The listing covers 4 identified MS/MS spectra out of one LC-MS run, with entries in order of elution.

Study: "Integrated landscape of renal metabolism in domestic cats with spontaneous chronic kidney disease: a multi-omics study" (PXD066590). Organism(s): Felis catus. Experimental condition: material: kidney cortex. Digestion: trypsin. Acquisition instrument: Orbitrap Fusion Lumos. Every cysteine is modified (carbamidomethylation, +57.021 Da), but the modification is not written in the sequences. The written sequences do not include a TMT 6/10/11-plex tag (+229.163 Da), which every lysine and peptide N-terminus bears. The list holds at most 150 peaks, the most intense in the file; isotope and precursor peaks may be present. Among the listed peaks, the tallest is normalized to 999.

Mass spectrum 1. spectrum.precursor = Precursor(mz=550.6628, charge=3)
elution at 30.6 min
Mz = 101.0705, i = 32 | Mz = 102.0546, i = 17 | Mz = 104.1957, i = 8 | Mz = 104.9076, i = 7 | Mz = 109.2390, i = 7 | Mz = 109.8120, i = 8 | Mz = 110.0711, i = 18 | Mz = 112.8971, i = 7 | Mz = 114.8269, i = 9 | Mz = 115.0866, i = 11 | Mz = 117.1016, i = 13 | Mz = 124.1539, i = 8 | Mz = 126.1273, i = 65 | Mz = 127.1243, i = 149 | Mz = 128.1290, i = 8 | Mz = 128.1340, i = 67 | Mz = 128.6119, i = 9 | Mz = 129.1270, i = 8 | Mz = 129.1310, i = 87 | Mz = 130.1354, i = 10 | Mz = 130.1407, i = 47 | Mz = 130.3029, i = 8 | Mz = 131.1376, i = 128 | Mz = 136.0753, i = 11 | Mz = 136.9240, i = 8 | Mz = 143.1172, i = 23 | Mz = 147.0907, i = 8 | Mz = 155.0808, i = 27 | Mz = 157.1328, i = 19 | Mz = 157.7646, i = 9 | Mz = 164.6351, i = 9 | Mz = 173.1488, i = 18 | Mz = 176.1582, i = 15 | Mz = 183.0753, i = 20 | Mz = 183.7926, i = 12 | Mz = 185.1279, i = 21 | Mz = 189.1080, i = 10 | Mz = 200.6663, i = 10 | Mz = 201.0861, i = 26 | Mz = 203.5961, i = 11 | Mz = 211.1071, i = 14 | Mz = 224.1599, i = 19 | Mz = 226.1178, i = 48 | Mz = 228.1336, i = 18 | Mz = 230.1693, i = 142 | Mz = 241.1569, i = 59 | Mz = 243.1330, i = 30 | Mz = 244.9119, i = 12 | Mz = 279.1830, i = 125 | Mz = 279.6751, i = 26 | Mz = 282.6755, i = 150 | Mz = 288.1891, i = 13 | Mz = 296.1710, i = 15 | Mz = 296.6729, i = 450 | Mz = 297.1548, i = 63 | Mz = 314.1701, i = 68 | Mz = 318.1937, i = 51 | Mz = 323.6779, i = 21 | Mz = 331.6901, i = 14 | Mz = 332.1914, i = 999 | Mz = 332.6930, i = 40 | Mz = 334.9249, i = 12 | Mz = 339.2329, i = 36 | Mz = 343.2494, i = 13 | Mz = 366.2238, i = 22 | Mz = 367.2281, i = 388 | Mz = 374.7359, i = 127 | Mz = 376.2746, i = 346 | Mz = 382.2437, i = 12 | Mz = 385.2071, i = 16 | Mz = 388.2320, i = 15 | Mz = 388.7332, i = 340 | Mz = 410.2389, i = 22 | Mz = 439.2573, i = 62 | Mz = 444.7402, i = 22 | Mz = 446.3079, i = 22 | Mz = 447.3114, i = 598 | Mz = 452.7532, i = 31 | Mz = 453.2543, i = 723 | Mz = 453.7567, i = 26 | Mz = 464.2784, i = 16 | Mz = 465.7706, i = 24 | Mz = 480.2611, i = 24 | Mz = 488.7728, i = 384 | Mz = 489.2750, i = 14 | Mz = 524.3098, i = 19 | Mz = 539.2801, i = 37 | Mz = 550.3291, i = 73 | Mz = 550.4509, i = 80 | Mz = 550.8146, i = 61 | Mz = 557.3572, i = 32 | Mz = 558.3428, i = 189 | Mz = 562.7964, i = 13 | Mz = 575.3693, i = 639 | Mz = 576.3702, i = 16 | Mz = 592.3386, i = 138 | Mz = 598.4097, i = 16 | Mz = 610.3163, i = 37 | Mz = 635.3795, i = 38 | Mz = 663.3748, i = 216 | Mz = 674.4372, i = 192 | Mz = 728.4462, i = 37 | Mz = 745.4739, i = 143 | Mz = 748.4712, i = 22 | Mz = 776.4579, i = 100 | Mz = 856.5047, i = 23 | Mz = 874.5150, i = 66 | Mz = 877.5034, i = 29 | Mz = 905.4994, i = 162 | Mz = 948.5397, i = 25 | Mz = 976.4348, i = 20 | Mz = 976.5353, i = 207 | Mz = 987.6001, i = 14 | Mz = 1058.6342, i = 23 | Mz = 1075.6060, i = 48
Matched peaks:
101.0705  imm Q
102.0546  imm E
110.0711  imm H
126.1273  reporter
127.1243  reporter
128.1290  reporter
128.1340  reporter
129.1270  reporter
129.1310  reporter
130.1354  reporter
130.1407  reporter
131.1376  reporter
157.1328  int. AL-CO
183.0753  int. EA-H2O
185.1279  int. AL
201.0861  int. EA
224.1599  y2^2
226.1178  int. PQ
228.1336  int. VQ
230.1693  whole tag
243.1330  int. LE
279.6751  y3-NH3^2
288.1891  y3^2
296.6729  b3^2
297.1548  int. PQA
314.1701  int. ALE
323.6779  b4-NH3^2
332.1914  b4^2
332.6930  b4^2 iso1
339.2329  a1
367.2281  b1
376.2746  y1
385.2071  int. ALEA
388.7332  b5^2
410.2389  int. PQAL
444.7402  b6-NH3^2
447.3114  y2
453.2543  b6^2
453.7567  b6^2 iso1
464.2784  b2
480.2611  b7-NH3^2
488.7728  b7^2
489.2750  b7^2 iso1
539.2801  int. PQALE
557.3572  y3-H2O
558.3428  y3-NH3
575.3693  y3
576.3702  y3 iso1
592.3386  b3
610.3163  int. PQALEA
635.3795  a4
663.3748  b4
674.4372  y4
728.4462  y5-NH3
745.4739  y5
776.4579  b5
856.5047  y6-H2O
874.5150  y6
877.5034  a6
905.4994  b6
948.5397  a7
976.5353  b7
987.6001  y7
1058.6342  y8
1075.6060  b8
Candidate: HPQALEAVQAK 99%
Modifications: only the fixed ones
Explained intensity: 86%
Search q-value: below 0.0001
Species: Felis catus

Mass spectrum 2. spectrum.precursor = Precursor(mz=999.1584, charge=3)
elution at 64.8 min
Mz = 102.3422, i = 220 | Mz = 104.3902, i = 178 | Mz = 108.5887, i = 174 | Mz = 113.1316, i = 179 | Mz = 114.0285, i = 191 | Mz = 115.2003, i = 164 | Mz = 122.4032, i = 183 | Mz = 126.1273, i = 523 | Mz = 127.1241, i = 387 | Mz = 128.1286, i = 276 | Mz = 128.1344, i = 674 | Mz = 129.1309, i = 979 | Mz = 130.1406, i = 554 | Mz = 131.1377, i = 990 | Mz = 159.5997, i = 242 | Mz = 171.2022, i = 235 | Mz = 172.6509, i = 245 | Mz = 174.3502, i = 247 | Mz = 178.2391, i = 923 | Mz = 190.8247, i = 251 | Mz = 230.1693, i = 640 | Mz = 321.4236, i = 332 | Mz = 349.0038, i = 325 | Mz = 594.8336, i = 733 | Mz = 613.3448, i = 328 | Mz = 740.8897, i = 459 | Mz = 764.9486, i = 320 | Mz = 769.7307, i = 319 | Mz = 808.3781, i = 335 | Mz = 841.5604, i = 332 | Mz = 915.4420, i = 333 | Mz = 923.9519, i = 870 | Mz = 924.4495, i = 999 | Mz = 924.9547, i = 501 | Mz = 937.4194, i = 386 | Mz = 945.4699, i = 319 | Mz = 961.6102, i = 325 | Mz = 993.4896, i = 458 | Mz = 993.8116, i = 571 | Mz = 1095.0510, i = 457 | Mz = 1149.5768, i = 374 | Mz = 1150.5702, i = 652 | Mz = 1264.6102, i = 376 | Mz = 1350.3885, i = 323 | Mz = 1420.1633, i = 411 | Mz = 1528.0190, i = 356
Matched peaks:
126.1273  reporter
127.1241  reporter
128.1286  reporter
128.1344  reporter
129.1309  reporter
130.1406  reporter
131.1377  reporter
230.1693  whole tag
594.8336  b6^2
740.8897  b8^2
808.3781  y6
915.4420  b11-NH3^2
923.9519  b11^2
924.4495  b11^2 iso1
924.9547  b11^2 iso2
937.4194  y7
993.4896  prec-NH3^3
1149.5768  y9
1264.6102  y10
Candidate: ETQKENYEHNDLVEYVCNPR 90%
Modifications: only the fixed ones
Explained intensity: 55%
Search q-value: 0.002
Species: Felis catus

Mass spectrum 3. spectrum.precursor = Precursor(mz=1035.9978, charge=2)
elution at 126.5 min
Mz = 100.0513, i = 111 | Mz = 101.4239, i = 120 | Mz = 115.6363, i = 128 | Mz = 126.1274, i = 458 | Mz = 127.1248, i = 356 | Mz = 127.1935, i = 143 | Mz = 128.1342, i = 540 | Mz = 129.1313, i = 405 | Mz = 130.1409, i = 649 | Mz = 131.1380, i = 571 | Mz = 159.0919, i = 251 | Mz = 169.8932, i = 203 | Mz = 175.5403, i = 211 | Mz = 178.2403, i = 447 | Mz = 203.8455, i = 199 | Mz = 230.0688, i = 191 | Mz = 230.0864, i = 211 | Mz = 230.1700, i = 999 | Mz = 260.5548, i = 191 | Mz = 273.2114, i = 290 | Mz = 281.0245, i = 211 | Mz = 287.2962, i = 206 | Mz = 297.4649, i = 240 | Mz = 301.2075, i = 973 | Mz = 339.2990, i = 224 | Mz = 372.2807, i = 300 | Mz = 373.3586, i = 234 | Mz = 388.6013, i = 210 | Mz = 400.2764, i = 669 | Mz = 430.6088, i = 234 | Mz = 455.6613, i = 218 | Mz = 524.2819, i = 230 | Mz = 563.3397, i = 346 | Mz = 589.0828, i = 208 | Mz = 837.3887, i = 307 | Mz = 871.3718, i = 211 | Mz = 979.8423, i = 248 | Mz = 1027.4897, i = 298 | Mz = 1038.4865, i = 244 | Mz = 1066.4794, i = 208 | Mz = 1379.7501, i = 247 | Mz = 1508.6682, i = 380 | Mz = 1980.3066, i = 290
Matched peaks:
126.1274  reporter
127.1248  reporter
128.1342  reporter
129.1313  reporter
130.1409  reporter
131.1380  reporter
159.0919  imm W
230.1700  whole tag
273.2114  a1
301.2075  b1
372.2807  a2
400.2764  b2
563.3397  b3
837.3887  y6
1027.4897  prec-NH3^2
1038.4865  b7
1508.6682  y12
Candidate: AVYSNNCPVWEEAFR 90%
Modifications: only the fixed ones
Explained intensity: 59%
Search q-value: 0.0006
Species: Felis catus

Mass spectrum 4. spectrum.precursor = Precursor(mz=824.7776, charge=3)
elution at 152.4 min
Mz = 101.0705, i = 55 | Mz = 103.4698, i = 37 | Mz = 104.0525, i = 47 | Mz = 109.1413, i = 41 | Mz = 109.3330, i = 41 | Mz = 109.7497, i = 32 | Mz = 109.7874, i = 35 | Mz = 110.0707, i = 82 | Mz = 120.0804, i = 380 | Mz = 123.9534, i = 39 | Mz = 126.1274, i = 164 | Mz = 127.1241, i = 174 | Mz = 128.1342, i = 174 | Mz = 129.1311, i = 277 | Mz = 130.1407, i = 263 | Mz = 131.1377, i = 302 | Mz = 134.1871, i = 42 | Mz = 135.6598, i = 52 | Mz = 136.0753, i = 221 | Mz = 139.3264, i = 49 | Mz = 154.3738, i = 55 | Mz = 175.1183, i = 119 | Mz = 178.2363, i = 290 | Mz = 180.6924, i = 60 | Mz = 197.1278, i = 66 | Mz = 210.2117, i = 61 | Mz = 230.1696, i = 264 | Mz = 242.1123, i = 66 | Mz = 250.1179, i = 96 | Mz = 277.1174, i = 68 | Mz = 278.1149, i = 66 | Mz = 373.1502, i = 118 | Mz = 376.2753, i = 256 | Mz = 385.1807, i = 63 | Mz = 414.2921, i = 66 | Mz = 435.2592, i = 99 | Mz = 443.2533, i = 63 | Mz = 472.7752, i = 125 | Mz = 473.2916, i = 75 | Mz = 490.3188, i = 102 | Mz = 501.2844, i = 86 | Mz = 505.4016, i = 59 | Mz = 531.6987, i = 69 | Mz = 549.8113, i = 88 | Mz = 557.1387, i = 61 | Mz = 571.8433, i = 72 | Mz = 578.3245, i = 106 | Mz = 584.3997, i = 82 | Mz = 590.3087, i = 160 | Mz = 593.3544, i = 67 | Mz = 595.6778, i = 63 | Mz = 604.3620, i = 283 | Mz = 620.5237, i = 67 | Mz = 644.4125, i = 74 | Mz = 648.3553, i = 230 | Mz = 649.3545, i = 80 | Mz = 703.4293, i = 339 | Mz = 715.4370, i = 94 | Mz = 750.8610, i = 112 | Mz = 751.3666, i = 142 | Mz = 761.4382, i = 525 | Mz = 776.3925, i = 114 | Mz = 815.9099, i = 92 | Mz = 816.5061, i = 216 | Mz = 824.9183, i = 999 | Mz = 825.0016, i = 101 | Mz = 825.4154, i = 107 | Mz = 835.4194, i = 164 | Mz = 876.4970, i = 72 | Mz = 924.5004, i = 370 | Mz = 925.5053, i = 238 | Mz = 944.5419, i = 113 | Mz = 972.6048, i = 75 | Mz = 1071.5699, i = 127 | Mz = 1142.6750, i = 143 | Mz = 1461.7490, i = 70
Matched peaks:
120.0804  imm F
126.1274  reporter
127.1241  reporter
128.1342  reporter
129.1311  reporter
130.1407  reporter
131.1377  reporter
136.0753  imm Y
230.1696  whole tag
277.1174  int. FE
376.2753  y1
473.2916  a3
490.3188  y2
501.2844  b3
604.3620  y3
648.3553  b4
649.3545  b4 iso1
703.4293  y4
761.4382  b5
816.5061  y5
924.5004  b6
925.5053  b6 iso1
972.6048  y7
1071.5699  b7
Candidate: DGVFLYFEDNAGVIVNNK 99%
Modifications: only the fixed ones
Explained intensity: 50%
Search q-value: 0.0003
Species: Felis catus